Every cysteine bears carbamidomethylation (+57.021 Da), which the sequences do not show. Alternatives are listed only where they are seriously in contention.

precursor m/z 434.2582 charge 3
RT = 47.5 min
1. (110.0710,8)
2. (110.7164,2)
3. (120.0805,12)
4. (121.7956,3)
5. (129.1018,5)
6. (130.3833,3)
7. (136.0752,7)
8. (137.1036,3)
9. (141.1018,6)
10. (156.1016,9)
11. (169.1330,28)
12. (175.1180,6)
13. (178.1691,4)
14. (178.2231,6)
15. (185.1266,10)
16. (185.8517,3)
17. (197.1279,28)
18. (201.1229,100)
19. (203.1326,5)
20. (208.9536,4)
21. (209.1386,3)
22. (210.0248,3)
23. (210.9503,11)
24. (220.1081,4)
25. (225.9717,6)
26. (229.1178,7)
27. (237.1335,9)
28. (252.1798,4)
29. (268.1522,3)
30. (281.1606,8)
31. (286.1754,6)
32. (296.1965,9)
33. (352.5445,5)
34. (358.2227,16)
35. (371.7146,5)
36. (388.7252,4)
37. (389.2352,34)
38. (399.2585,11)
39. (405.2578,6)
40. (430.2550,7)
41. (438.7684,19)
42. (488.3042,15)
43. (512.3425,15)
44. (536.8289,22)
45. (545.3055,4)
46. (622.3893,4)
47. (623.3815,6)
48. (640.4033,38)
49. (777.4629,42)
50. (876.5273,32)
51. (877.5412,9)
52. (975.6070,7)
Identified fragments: 110.0710 [imm. H] | 169.1330 [int(PV-CO)] | 185.1266 [y1] | 197.1279 [int(PV)] | 201.1229 [a2] | 209.1386 [int(VH-CO)] | 229.1178 [b2] | 237.1335 [int(VH)] | 286.1754 [y2] | 296.1965 [int(PVV)] | 358.2227 [y9^3] | 389.2352 [y6^2] | 399.2585 [y3] | 430.2550 [y7-NH3^2] | 438.7684 [y7^2] | 488.3042 [y8^2] | 512.3425 [y4] | 536.8289 [y9^2] | 622.3893 [y5-H2O] | 623.3815 [y5-NH3] | 640.4033 [y5] | 777.4629 [y6] | 876.5273 [y7] | 975.6070 [y8]
Best hit: DIPVVHQLLTR(+10), 0.99
Modified residues: a heavy SILAC label on R11
Chemical formula: C52[13C]6H99N13[15N]4O16
Calculated mass: 1299.7538 Da
Mass error: -0.8 ppm
Share of listed intensity explained: 76%
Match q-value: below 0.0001
Source protein: Glycylpeptide N-tetradecanoyltransferase 1 (NMT1, P30419)
Position in protein: 345-355
Neutral mass: 1299.753 Da

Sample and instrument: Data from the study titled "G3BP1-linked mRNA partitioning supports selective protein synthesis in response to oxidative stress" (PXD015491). Sample from Homo sapiens. Conditions of this sample: strain: PC-3; material: cells; extract: streptavidin pull-down of APEX-biotinylated proteins; silac mix: light empty-vector APEX control and heavy APEX-G3BP1. Peptides were produced with trypsin as the protease. Measured on Orbitrap Fusion Lumos (HCD).